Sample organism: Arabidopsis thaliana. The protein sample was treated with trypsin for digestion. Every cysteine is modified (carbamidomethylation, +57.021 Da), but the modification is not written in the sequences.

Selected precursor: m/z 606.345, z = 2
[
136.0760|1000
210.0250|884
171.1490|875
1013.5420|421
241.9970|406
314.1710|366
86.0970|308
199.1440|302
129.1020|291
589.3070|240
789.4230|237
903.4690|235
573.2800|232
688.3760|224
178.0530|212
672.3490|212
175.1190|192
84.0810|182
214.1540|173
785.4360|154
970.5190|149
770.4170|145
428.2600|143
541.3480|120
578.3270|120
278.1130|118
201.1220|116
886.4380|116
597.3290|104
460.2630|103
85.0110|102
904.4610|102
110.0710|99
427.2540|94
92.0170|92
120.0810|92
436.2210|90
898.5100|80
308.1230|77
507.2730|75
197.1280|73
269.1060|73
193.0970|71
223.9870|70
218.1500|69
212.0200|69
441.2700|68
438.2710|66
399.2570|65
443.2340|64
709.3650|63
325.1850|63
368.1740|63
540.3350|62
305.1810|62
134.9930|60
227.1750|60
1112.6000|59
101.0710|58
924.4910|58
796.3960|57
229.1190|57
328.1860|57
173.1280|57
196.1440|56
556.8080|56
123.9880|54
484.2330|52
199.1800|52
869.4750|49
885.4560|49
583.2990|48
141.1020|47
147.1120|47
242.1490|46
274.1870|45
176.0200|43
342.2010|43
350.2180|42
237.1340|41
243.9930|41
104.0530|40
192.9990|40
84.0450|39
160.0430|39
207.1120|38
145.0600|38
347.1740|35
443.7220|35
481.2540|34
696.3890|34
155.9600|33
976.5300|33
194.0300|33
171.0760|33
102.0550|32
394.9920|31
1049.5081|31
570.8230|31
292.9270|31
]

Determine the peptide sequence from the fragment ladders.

The uncharged mass of the precursor at m/z 606.345 (2+) is 1210.675 Da.

The y ladder begins at 19.018 (water plus a proton) and is read from the C-terminus:
y2 218.1500: +199.1322 = perhaps A + K (order unknown)
y3 305.1810: +87.0310 = S
y4 436.2210: +131.0400 = M
y5 573.2800: +137.0590 = H
y6 672.3490: +99.0690 = V
y7 785.4360: +113.0870 = L/I
y8 898.5100: +113.0740 = L/I
y9 1013.5420: +115.0320 = D
y10 1112.6000: +99.0580 = V
MH+ minus the last y ion: 99.08 = V

In the b series, reading runs from the N-terminus and begins at a proton (1.007):
b2 199.1440: +198.1367 = a mass that would fit V + V
b3 314.1710: +115.0270 = D
b4 427.2540: +113.0830 = L/I
b5 540.3350: +113.0810 = L/I

So far the sequence reads VVDLLVHMS(199.1322 Da), with masses in place of the unread parts. Any L could be I.

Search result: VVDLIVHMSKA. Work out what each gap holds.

KA weighs 199.132, for the gap of 199.1322.
Calculated mass 1210.674 Da; observed 1210.675 Da.

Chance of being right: 99%
Peak annotations: 218.15 is y2; 305.18 is y3; 436.22 is y4; 573.28 is y5; 672.35 is y6; 785.44 is y7; 898.51 is y8; 1013.54 is y9; 507.27 is y9 2+; 1112.60 is y10; 556.81 is y10 2+; 199.14 is b2; 314.17 is b3; 427.25 is b4; 540.34 is b5; 201.12 is y2-NH3; 976.53 is b9-H2O; 171.15 is a2; 399.26 is a4; 597.33 is precursor-H2O 2+; 328.19 is int VDL; 342.20 is int DLI; 347.17 is int MSK; 350.22 is int IVH; 368.17 is int VHM; 441.27 is int VDLI; 481.25 is int IVHM; 484.23 is int HMSK; 84.08 is imm K-NH3; 86.10 is imm L/I; 104.05 is imm M; 110.07 is imm H